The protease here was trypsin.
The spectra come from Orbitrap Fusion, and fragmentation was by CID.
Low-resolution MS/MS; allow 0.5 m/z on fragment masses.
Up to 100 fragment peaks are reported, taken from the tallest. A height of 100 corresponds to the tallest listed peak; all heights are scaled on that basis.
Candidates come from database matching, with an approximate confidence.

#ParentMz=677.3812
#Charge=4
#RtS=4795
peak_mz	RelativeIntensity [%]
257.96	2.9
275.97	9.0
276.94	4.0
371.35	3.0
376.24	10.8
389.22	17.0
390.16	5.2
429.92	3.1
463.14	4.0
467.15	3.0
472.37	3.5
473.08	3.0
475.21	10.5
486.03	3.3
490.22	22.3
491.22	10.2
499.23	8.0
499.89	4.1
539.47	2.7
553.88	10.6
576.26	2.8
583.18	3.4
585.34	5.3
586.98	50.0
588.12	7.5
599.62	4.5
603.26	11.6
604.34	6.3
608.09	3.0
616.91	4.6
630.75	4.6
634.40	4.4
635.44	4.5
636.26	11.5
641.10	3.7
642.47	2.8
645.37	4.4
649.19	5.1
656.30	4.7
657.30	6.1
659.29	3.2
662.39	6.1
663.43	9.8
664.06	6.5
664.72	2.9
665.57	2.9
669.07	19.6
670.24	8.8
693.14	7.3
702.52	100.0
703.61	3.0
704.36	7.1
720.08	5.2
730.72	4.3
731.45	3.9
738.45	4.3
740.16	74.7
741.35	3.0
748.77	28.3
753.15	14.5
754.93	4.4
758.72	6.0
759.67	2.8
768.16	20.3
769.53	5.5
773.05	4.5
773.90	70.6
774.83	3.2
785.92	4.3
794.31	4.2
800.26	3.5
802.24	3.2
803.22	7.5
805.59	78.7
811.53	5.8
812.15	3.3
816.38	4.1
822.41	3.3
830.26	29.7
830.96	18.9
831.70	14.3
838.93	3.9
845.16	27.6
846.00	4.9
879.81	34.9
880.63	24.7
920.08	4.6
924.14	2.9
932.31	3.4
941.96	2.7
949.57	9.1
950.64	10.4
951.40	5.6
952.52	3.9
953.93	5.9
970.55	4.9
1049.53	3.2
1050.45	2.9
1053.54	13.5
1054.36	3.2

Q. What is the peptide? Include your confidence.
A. [+229.1629]-LRDPEVVASELGYVFQAITLTR
Certainty: 99%

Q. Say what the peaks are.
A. 275.97 y2, 389.22 y3, 390.16 y3 M+1, 475.21 y8++, 490.22 y4, 499.23 b2, 603.26 y5, 663.43 b10++, 748.77 b12++, 830.26 b13++, 879.81 b14++, 949.57 y8

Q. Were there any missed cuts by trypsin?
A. 1 missed, following R2.

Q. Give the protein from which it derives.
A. Uroporphyrinogen decarboxylase (UROD, P06132), residues 121 to 142.

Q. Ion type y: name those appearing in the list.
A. y2, y3, y4, y5 and y8.

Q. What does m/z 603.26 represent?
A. The annotation at m/z 603.26 is y5, which stands for the last 5 residues (ITLTR), charge 1+.